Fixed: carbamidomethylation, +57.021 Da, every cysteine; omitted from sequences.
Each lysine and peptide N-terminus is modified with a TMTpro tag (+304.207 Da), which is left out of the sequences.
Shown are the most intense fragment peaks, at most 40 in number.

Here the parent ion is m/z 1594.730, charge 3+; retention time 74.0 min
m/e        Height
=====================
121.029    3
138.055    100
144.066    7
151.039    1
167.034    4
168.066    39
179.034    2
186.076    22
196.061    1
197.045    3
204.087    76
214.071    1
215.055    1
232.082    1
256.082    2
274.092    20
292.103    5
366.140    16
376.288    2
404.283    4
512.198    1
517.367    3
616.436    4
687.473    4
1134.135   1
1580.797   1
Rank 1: no confident match
Observed mass: 4781.168 Da

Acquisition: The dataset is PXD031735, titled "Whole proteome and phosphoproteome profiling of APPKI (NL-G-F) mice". Sample origin: Mus musculus. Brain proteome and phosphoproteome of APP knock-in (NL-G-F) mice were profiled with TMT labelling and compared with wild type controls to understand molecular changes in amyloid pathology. Sample details: material: brain. The digesting enzyme was trypsin. Mass spectrometer Q Exactive HF, fragmentation HCD.